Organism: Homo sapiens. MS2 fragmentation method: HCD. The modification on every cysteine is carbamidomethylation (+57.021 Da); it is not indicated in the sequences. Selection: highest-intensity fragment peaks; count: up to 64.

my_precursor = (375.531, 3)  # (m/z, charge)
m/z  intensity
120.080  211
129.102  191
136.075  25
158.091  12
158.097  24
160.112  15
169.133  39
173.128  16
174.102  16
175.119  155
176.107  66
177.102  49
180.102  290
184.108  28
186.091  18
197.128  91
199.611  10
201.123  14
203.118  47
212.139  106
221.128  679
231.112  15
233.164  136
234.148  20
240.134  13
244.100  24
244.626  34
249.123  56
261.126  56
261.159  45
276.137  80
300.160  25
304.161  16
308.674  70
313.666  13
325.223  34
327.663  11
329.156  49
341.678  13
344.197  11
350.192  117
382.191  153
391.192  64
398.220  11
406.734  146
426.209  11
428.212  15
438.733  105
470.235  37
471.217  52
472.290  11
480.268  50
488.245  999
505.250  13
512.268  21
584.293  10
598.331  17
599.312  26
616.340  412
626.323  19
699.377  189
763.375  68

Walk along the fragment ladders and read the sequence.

The uncharged mass of the precursor at m/z 375.531 (3+) is 1123.571 Da.

Reading from the C-terminal end, the y series starts at water plus a proton (19.018):
y1 175.119: +156.101 = R
y2 304.161: +129.042 = E
y3 391.192: +87.031 = S
y4 488.245: +97.053 = P
y5 616.340: +128.095 = K
y6 763.375: +147.035 = M(+15.99)
How far from the last y ion to MH+? 361.20 = unidentified residues

Combined: {361.20}M(+15.99)KPSER. These steps give only the mass of each gap.

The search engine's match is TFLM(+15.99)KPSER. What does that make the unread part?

361.20 = TFL (calculated 361.200)
Calculated mass 1123.570 Da; observed 1123.571 Da.

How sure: confident
Annotation: Imm-F 120.080 | y1-NH3 158.091 | y1 175.119 | a2 221.128 | b2-H2O 231.112 | FL-CO internal 233.164 | y4++ 244.626 | b2 249.123 | LM(+15.99) internal 261.126 | FL internal 261.159 | M(+15.99)K internal 276.137 | y5-NH3++ 300.160 | y2 304.161 | y5++ 308.674 | b3-H2O 344.197 | y6-CH4SO++ 350.192 | y6++ 382.191 | y3 391.192 | y7-CH4SO++ 406.734 | y7++ 438.733 | y4-H2O 470.235 | y4-NH3 471.217 | y8-CH4SO++ 480.268 | y4 488.245 | y8++ 512.268 | y5-H2O 598.331 | y5-NH3 599.312 | y5 616.340 | y6-CH4SO 699.377 | y6 763.375